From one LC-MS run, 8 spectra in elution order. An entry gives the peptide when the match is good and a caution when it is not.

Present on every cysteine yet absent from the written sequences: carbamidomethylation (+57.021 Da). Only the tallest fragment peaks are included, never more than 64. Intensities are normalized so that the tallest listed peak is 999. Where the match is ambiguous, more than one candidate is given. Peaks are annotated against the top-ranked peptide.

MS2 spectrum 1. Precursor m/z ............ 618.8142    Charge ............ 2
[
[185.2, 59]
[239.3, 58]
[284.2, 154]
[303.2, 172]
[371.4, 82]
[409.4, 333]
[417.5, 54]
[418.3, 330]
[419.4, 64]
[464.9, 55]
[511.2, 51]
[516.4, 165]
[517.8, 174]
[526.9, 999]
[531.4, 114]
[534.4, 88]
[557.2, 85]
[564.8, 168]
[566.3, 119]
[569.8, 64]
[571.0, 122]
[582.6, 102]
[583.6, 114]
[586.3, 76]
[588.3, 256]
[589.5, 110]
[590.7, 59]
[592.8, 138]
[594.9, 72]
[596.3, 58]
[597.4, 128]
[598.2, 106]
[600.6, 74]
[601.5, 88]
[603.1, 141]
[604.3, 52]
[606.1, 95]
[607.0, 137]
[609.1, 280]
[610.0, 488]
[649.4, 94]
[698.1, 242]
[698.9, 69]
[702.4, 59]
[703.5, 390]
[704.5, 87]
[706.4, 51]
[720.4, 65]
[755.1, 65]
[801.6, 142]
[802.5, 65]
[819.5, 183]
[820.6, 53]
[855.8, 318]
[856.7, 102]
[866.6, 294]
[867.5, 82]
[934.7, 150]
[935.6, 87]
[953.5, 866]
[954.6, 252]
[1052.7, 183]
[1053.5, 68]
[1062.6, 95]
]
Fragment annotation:
303.2	y2 +QR
418.3	y3 +N[Deamidated]
531.4	y4 +L
588.3	y5 +G
703.5	y6 +D
866.6	y7 +Y
953.5	y8 +S
1052.7	y9 +V
526.9	y9²⁺
583.6	y10²⁺ +L
185.2	b2 +AL
284.2	b3 +V
371.4	b4 +S
534.4	b5 +Y
649.4	b6 +D
706.4	b7 +G
819.5	b8 +L
934.7	b9 +N[Deamidated]
1062.6	b10 +Q
516.4	b5-H2O
801.6	b8-H2O
610.0	prec-H2O²⁺
419.4	y3 isotope
589.5	y5 isotope
704.5	y6 isotope
820.6	b8 isotope
867.5	y7 isotope
935.6	b9 isotope
954.6	y8 isotope
1053.5	y9 isotope
Best match: ALVSYDGLN[Deamidated]QR, 0.95
Theoretical neutral mass: 1235.6146 Da
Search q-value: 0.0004
Precursor neutral mass: 1235.614 Da
Residues whose order the peaks leave open: none

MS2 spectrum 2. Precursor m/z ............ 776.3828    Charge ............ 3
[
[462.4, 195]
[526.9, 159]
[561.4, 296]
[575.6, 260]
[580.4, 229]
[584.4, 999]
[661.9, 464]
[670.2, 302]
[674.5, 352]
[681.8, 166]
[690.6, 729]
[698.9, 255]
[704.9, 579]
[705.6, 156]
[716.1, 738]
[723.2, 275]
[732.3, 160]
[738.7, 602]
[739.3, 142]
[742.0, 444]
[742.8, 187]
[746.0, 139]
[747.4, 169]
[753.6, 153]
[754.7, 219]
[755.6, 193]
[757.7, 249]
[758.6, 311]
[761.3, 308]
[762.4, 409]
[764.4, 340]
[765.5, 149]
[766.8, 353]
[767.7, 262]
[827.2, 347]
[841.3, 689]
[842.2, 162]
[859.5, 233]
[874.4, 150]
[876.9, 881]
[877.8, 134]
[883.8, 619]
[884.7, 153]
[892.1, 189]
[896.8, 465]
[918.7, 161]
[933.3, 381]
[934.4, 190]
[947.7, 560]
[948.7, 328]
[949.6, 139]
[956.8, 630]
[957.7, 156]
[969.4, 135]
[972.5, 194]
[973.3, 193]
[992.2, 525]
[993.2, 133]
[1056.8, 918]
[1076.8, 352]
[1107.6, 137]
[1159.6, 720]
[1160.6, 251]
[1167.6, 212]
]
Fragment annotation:
462.4	y4
561.4	y5 +V
674.5	y6 +L
947.7	y8 +CL
1159.6	y10 +PD
580.4	y10²⁺
716.1	y12²⁺ +RD
841.3	y14²⁺ +HL
876.9	y15²⁺ +A
956.8	y16²⁺ +C
992.2	y17²⁺ +A
661.9	y17³⁺
1056.8	y18²⁺ +E
704.9	y18³⁺
738.7	y19³⁺ +T
896.8	b8
526.9	b9²⁺ +R
1167.6	b10 +D
584.4	b10²⁺
690.6	b12²⁺ +PD
827.2	b14²⁺ +CL
883.8	b15²⁺ +L
933.3	b16²⁺ +V
1076.8	b19²⁺ +ATD
948.7	y8 isotope
1160.6	y10 isotope
Best match: LTEACAHLRDPDCLLVATDR isolated at M+1, 0.99
Theoretical neutral mass: 2325.1206 Da
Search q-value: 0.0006
Precursor neutral mass: 2326.127 Da (M+1 peak)
Residues whose order the peaks leave open: H7-L8, P11-D12, C13-L14, A17-D19

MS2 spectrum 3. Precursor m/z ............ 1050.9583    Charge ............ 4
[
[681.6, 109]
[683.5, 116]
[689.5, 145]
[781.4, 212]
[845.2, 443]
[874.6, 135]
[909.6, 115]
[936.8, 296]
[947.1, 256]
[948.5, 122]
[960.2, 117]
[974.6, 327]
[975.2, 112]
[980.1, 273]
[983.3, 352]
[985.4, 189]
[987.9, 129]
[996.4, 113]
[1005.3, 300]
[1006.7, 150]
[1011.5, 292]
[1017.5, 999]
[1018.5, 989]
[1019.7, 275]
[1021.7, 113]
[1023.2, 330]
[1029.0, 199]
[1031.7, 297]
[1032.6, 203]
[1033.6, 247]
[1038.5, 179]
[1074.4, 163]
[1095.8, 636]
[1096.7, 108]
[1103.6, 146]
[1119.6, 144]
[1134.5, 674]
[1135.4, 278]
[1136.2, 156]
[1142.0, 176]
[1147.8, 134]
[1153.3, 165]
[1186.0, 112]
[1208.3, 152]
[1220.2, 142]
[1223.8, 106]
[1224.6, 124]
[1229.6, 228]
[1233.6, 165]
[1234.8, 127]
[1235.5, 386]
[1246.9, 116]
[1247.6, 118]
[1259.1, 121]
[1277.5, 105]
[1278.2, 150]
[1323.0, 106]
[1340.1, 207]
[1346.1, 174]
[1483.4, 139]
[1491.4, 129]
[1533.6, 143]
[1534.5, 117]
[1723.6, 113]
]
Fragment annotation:
1134.5	y9
1235.5	y10 +T
974.6	b9
781.4	b16²⁺
909.6	b19²⁺ +QGA
975.2	b20²⁺ +M
1095.8	b22²⁺ +NQ
1259.1	b25²⁺ +PQT
1023.2	b21-H2O²⁺
1135.4	y9 isotope
Best match: NPHVQQAAQN[Deamidated]AAMGAAQGAMNQPQTQYSATPNYTYSNEM[Oxidation], 0.35 / N[Deamidated]PHVQQAAQNAAMGAAQGAMNQPQTQYSATPNYTYSNEM[Oxidation], 0.05 / NPHVQQAAQ[Deamidated]NAAMGAAQGAMNQPQTQYSATPNYTYSNEM[Oxidation], 0.05 / NPHVQ[Deamidated]QAAQNAAMGAAQGAMNQPQTQYSATPNYTYSNEM[Oxidation], 0.05
Precursor neutral mass: 4199.804 Da

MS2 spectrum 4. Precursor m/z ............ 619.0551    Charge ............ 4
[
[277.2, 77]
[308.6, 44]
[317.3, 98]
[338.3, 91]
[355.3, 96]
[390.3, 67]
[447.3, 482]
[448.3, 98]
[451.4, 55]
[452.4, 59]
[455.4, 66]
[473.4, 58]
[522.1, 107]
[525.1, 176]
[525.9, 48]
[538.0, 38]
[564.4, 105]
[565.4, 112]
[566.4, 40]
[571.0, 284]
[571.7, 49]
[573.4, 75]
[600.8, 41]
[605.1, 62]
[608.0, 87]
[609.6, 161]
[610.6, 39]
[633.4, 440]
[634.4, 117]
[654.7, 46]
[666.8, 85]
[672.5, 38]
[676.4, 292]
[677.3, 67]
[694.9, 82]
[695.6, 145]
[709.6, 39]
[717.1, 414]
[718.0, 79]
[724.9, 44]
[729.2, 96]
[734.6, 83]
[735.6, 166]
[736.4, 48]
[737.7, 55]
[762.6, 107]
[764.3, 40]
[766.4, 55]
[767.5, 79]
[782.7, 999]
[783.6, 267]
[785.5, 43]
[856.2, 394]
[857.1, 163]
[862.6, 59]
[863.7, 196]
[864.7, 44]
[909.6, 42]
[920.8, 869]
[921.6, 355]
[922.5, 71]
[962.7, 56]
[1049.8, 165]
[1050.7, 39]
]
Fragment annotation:
390.3	y3 +SQR
447.3	y4 +G
633.4	y5 +W
317.3	y5²⁺
762.6	y6 +E
909.6	y7 +F
717.1	b15²⁺
782.7	b16²⁺ +M
856.2	b17²⁺ +F
920.8	b18²⁺ +E
695.6	b20³⁺ +WG
448.3	y4 isotope
634.4	y5 isotope
Best match: N[Deamidated]FRPAGGAVLHSPGAMFEWGSQR, 0.60 / NFRPAGGAVLHSPGAMFEWGSQR isolated at M+1, 0.20
Precursor neutral mass: 2472.191 Da

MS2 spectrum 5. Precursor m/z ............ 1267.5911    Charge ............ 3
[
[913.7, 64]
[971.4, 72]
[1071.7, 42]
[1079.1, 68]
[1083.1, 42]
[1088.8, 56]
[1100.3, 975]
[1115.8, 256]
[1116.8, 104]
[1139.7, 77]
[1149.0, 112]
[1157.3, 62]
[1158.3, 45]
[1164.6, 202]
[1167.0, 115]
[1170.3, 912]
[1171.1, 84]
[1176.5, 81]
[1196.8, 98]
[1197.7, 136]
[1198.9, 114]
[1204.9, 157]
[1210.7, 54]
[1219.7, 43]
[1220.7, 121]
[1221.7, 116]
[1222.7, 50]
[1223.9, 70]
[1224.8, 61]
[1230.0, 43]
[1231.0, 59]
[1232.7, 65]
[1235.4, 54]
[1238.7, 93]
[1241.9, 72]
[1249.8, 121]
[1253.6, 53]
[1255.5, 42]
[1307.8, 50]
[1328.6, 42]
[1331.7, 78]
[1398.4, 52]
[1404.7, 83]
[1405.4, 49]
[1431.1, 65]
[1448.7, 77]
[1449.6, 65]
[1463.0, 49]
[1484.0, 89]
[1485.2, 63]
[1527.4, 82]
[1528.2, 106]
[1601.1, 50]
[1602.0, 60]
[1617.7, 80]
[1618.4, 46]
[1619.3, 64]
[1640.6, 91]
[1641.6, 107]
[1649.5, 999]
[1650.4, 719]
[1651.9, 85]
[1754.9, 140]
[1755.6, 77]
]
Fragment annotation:
1196.8	y11
1167.0	y22²⁺
1405.4	y26²⁺
1448.7	y27²⁺ +S
1601.1	y30²⁺ +FSA
1649.5	y31²⁺ +P
1100.3	y31³⁺
1754.9	y33²⁺ +PI
1170.3	y33³⁺
1253.6	b11
1238.7	b23²⁺
Best match: YEPIPFSASM[Oxidation]NESTPTGITDHIAQ[Deamidated]GPEPNLEESPK, 0.35 / YEPIPFSASM[Oxidation]NESTPTGITDHIAQGPEPN[Deamidated]LEESPK, 0.35 / YEPIPFSASM[Oxidation]N[Deamidated]ESTPTGITDHIAQGPEPNLEESPK, 0.05
Precursor neutral mass: 3799.751 Da

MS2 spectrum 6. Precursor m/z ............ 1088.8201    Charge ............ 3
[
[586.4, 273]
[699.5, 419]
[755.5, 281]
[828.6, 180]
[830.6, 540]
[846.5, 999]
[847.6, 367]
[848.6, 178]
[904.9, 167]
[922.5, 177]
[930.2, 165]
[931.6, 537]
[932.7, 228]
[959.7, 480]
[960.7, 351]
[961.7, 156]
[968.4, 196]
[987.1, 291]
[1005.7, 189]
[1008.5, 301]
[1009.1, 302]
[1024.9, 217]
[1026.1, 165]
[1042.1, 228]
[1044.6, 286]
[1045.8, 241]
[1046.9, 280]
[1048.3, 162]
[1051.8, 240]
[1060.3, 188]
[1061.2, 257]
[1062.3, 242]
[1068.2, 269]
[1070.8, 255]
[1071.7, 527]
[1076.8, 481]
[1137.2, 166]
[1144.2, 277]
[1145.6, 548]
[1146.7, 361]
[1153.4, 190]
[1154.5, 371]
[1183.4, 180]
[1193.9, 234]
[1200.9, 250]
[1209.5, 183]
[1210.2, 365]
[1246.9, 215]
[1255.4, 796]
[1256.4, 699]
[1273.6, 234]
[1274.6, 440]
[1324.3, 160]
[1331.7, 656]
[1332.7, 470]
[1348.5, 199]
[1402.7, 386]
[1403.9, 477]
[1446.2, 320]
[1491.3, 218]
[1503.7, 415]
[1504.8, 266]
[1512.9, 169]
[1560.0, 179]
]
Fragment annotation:
586.4	y5
699.5	y6 +L
846.5	y7 +F
959.7	y8 +I
1145.6	y9 +W
1273.6	y10 +Q
1402.7	y11 +E
1503.7	y12 +T
968.4	y16²⁺
1255.4	y21²⁺
1403.9	y23²⁺ +CH
1008.5	y25³⁺ +SE
755.5	b6
931.6	b16²⁺
1060.3	b18²⁺ +EQ
1153.4	b19²⁺ +W
1209.5	b20²⁺ +I
922.5	b16-H2O²⁺
987.1	b17-H2O²⁺
1144.2	b19-H2O²⁺
847.6	y7 isotope
960.7	y8 isotope
1146.7	y9 isotope
1504.8	y12 isotope
Best match: LQSECHPDTCTQMTATEQWIFLCAAHK isolated at M+1, 0.60 / LQSECHPDTCTQ[Deamidated]MTATEQWIFLCAAHK, 0.20
Precursor neutral mass: 3263.438 Da (M+1 peak)

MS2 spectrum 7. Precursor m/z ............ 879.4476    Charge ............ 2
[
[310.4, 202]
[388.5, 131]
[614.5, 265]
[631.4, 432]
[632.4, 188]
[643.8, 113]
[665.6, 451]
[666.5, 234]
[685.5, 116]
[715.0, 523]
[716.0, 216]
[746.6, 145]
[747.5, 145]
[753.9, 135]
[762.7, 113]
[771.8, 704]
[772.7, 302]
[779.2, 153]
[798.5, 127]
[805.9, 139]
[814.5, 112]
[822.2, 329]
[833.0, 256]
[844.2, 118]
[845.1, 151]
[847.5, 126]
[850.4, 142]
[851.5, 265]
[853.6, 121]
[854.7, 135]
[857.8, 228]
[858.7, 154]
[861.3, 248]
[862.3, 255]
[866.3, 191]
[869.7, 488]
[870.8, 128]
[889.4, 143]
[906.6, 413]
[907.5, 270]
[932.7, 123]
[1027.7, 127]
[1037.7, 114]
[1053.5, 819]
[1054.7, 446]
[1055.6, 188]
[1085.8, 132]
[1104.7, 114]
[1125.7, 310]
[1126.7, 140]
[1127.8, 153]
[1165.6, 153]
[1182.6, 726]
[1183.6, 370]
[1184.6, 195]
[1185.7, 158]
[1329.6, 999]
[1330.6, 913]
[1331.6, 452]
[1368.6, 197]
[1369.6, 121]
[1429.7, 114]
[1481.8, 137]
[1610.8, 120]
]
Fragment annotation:
388.5	y3 +LKK
747.5	y6 +DQ[Deamidated]D
907.5	y7 +C
1183.6	y9 +EF
1429.7	y11 +VF
1125.7	b9
1610.8	b13
614.5	y5-H2O
310.4	b3-H2O
685.5	b6-H2O
869.7	prec-H2O²⁺
1126.7	b9 isotope
1184.6	y9 isotope
Best match: LTLVFEFCDQ[Deamidated]DLKK isolated at M+1, 0.75 / LTLVFEFCDQDLKK isolated at M+2, 0.15
Precursor neutral mass: 1756.881 Da (M+1 peak)

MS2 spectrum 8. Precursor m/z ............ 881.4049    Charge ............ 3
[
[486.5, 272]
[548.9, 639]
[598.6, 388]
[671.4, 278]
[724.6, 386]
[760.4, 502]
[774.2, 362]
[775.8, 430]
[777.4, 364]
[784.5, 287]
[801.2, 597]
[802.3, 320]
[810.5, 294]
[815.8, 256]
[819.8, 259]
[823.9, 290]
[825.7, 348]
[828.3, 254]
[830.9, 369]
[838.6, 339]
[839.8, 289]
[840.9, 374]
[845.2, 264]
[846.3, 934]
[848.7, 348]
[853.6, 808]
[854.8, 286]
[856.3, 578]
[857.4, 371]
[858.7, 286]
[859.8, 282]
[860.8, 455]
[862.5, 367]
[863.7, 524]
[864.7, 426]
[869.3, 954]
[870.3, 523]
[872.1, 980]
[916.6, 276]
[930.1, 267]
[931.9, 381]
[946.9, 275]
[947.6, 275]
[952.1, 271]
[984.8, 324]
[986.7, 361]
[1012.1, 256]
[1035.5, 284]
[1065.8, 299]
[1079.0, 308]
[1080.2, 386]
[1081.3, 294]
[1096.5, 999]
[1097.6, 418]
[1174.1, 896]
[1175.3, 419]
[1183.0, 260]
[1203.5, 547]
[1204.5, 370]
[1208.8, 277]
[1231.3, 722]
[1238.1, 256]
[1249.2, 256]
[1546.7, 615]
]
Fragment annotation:
1096.5	y9
848.7	y14²⁺
930.1	y15²⁺ +Y
986.7	y16²⁺ +L
1079.0	y18²⁺ +GQ
671.4	b6
947.6	b8 +LY
724.6	b12²⁺
1546.7	b13 +V
1174.1	b19²⁺
1231.3	b21²⁺ +GG
774.2	y6 or b13²⁺
784.5	y13²⁺ or b7
1097.6	y9 isotope
Best match: NEELGQLYQDQEVPKPEYWGGY, 0.90
Theoretical neutral mass: 2641.1973 Da
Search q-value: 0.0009
Precursor neutral mass: 2641.193 Da
Residues whose order the peaks leave open: N1-L4, G5-Q6, Q9-E12, P14-W19

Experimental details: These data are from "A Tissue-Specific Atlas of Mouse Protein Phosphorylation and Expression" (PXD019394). The analysed material came from Mus musculus. Part of a tissue atlas of mouse protein expression and phosphorylation across nine tissues. These runs hold brain protein expression profiled by GeLC-MS, with 12 gel slices, and testis phosphoproteome profiled by SCX fractionation and IMAC enrichment, with 12 fractions each injected twice. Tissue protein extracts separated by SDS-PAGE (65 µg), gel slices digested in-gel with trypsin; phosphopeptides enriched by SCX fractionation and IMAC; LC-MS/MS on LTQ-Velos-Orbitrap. Conditions of this sample: run type: fraction series; material: brain; extract: whole proteome, in-gel tryptic digest; fraction: 10. The proteins underwent trypsin digestion. The method of fragmentation was CID. Low-resolution MS/MS; allow 0.5 m/z on fragment masses.